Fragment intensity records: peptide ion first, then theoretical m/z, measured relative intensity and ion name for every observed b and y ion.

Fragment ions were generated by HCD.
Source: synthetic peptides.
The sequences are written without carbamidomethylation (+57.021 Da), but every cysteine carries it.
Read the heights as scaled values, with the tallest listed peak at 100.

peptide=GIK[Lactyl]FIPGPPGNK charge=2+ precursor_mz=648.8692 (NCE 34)
	147.113,12% (y1)
	171.113,5% (b2)
	261.156,2% (y2)
	285.156,1% (y6(2+))
	318.177,3% (y3)
	333.682,1% (y7(2+))
	371.229,43% (b3)
	415.230,7% (y4)
	512.283,28% (y5)
	518.297,9% (b4)
	569.304,12% (y6)
	631.381,2% (b5)
	666.357,100% (y7)
	779.441,13% (y8)
	926.509,11% (y9)
	1126.625,4% (y10)

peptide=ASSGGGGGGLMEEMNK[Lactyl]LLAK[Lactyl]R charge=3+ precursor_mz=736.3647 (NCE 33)
	159.076,17% (b2)
	175.119,66% (y1)
	375.235,23% (y2)
	446.272,89% (y3)
	559.324,40% (y8(2+))
	559.356,90% (y4)
	588.237,6% (b9)
	672.440,100% (y5)
	701.321,11% (b10)
	753.886,11% (y11(2+))
	768.327,13% (b16(2+))
	832.362,11% (b11)
	872.556,23% (y6)
	986.599,40% (y7)
	1090.447,11% (b13)
	1117.640,18% (y8)
	1221.487,6% (b14)
	1246.682,9% (y9)
	1335.530,7% (b15)
	1375.725,8% (y10)
	1506.766,6% (y11)

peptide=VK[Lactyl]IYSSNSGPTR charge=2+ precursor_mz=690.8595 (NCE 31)
	175.119,8% (y1)
	276.167,1% (y2)
	300.192,100% (b2)
	373.219,3% (y3)
	413.276,21% (b3)
	430.241,4% (y4)
	484.725,2% (y9(2+))
	517.273,7% (y5)
	576.339,1% (b4)
	631.316,7% (y6)
	641.325,1% (y11(2+))
	663.371,1% (b5)
	718.348,9% (y7)
	805.380,25% (y8)
	968.443,61% (y9)
	1081.527,63% (y10)
	1281.643,1% (y11)

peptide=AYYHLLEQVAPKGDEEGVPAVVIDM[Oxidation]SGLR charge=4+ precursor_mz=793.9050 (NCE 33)
	175.119,17% (y1)
	235.108,6% (b2)
	288.203,5% (y2)
	345.224,8% (y3)
	404.205,5% (y7(2+))
	432.257,14% (y4)
	453.739,4% (y8(2+))
	503.273,1% (y9(2+))
	509.753,4% (b8(2+))
	535.230,27% (b4)
	559.287,3% (b9(2+))
	579.292,24% (y5)
	587.318,36% (y11(2+))
	643.332,2% (b11(2+))
	648.314,43% (b5)
	694.319,63% (y6)
	761.398,30% (b6)
	793.404,36% (b14(2+))
	794.406,21% (y15(2+))
	807.403,96% (y7)
	857.925,7% (b15(2+))
	890.441,32% (b7)
	906.471,87% (y8)
	922.447,3% (b16(2+))
	950.957,39% (b17(2+))
	993.004,2% (y19(2+))
	1000.492,23% (b18(2+))
	1005.540,38% (y9)
	1018.499,45% (b8)
	1076.577,22% (y10)
	1084.537,8% (b20(2+))
	1117.568,59% (b9)
	1134.071,4% (b21(2+))
	1173.630,30% (y11)
	1183.605,2% (b22(2+))
	1188.605,100% (b10)

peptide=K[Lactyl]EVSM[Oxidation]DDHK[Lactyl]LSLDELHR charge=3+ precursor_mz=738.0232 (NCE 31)
	175.119,49% (y1)
	215.121,6% (b3(2+))
	330.166,100% (b2)
	335.169,16% (y5(2+))
	425.262,15% (y3)
	429.234,43% (b3)
	435.227,2% (y7(2+))
	491.769,1% (y8(2+))
	515.711,2% (b8(2+))
	516.266,7% (b4)
	554.305,32% (y4)
	591.828,2% (y9(2+))
	615.769,31% (b9(2+))
	660.357,18% (y10(2+))
	663.302,3% (b5)
	669.331,24% (y5)
	717.870,22% (y11(2+))
	775.384,3% (y12(2+))
	782.416,28% (y6)
	829.883,1% (b13(2+))
	848.902,13% (y13(2+))
	869.448,58% (y7)
	892.418,54% (y14(2+))
	893.356,1% (b7)
	941.952,58% (y15(2+))
	982.532,54% (y8)
	1006.473,28% (y16(2+))
	1019.475,1% (b16(2+))
	1030.415,5% (b8)
	1182.648,25% (y9)
	1230.531,2% (b9)
	1319.707,3% (y10)
	1343.615,1% (b10)
	1434.734,3% (y11)
	1549.760,2% (y12)
	1787.800,1% (b14)

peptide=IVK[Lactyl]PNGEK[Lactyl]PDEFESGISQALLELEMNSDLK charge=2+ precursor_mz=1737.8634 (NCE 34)
	147.113,16% (y1)
	260.197,42% (y2)
	375.224,23% (y3)
	413.276,94% (b3)
	462.256,44% (y4)
	576.299,71% (y5)
	707.339,74% (y6)
	810.436,29% (b7)
	836.382,100% (y7)
	949.466,81% (y8)
	1010.552,33% (b8)
	1078.509,95% (y9)
	1191.593,86% (y10)
	1304.677,49% (y11)
	1375.714,26% (y12)
	1590.804,47% (y14)
	1760.910,24% (y16)
	1847.942,16% (y17)